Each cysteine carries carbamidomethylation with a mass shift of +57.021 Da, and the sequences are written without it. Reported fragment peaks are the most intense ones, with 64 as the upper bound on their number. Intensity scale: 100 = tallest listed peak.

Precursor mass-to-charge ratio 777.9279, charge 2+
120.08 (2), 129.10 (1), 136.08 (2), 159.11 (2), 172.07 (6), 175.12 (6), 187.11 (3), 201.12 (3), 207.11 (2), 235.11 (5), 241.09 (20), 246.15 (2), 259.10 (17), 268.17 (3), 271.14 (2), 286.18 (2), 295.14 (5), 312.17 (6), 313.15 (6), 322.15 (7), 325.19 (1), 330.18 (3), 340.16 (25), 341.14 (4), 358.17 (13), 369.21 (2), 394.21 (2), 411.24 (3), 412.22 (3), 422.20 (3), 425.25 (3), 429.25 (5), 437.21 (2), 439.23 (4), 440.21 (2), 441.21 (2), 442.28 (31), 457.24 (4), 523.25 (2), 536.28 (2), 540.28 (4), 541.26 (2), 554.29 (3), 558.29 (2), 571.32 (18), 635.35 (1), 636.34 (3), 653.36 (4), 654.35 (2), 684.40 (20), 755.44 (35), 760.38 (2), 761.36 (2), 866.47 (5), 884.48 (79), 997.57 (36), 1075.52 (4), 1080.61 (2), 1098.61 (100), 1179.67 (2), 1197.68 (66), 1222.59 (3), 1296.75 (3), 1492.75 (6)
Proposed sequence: GNSVVTIEALEPVAR [99%]
Monoisotopic mass: 1553.8413 Da
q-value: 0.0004
Observed mass: 1553.841 Da
Order taken from the database: G1-N2, P12-V13
Ions assigned:
* 159.11 = SV-CO internal
* 172.07 = b2
* 175.12 = y1
* 187.11 = SV internal
* 201.12 = VT internal
* 241.09 = b3-H2O
* 246.15 = y2
* 259.10 = b3
* 268.17 = PVA internal
* 286.18 = SVV internal
* 330.18 = a4
* 340.16 = b4-H2O
* 341.14 = b4-NH3
* 358.17 = b4
* 425.25 = y4-NH3
* 429.25 = a5
* 439.23 = b5-H2O
* 442.28 = y4
* 457.24 = b5
* 540.28 = b6-H2O
* 541.26 = b6-NH3
* 554.29 = y5-NH3
* 558.29 = b6
* 571.32 = y5
* 653.36 = b7-H2O
* 654.35 = b7-NH3
* 684.40 = y6
* 755.44 = y7
* 866.47 = y8-H2O
* 884.48 = y8
* 997.57 = y9
* 1080.61 = y10-H2O
* 1098.61 = y10
* 1179.67 = y11-H2O
* 1197.68 = y11
* 1296.75 = y12

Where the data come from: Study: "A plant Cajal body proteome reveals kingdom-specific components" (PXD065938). Taxon: Nicotiana benthamiana. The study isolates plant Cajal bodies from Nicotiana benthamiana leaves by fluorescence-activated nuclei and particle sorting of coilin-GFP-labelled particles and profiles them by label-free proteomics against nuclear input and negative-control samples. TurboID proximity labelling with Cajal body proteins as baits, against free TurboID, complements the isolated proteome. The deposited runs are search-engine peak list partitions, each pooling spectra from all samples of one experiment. Conditions of this sample: material: leaf nuclear fractions and isolated Cajal bodies; extract: fluorescence-activated sorted nuclei and particles, crosslink reversed; method: label-free, Orbitrap Exploris 480, top20 HCD; pooled peak list. The peptides result from digestion with trypsin. Fragment m/z values are singly charged equivalents where a charge could be assigned, and as recorded otherwise.